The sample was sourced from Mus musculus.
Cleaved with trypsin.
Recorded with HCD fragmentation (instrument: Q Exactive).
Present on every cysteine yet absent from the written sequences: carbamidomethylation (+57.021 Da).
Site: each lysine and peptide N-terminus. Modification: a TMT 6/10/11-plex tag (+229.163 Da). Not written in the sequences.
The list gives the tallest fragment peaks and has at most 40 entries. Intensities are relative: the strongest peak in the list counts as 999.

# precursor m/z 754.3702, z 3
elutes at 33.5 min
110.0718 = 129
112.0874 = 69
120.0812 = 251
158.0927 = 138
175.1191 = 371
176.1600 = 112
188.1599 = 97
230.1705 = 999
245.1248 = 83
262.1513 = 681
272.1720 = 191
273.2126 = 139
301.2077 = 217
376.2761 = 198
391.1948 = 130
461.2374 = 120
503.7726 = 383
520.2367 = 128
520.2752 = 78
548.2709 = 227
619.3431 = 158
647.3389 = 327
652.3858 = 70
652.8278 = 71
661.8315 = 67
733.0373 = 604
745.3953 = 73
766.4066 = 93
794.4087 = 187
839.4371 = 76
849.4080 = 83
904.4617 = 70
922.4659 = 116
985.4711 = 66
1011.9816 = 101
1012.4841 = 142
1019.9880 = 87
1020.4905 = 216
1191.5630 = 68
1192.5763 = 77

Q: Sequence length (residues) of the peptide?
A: The peptide is 15 residues long.

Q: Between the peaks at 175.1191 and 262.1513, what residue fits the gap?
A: The gap comes to 87.0322. The residue that fits is serine (S), residue mass 87.0320.

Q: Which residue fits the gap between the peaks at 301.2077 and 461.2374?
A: Gap of 160.0297 observed, consistent with residue mass 160.0306 for cysteine (C) with carbamidomethylation.

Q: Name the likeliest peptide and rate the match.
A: ACSVFQM[Oxidation]ADKEEESR (near certain, 99%)

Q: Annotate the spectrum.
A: 175.12 -> y1; 262.15 -> y2; 391.19 -> y3; 520.24 -> y4; 503.77 -> y6(2+); 301.21 -> b1; 461.24 -> b2; 548.27 -> b3; 647.34 -> b4; 794.41 -> b5; 922.47 -> b6; 158.09 -> y1-NH3; 245.12 -> y2-NH3; 904.46 -> b6-H2O; 1191.56 -> b9-CH4SO; 273.21 -> a1; 520.28 -> a3; 619.34 -> a4; 733.04 -> precursor-CH4SO(3+); 745.40 -> internal KEEE; 112.09 -> Imm-R-NH3; 120.08 -> Imm-F; 230.17 -> tag ion; 1192.58 -> b9-CH4SO 13C

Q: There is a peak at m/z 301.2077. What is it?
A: Ion: b1. m/z: 301.2077. Corresponds to the first residue (A), charge 1+.

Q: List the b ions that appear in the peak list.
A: b1, b2, b3, b4, b5 and b6.

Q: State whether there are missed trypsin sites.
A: Missed cleavages: 1; C-terminal to K10.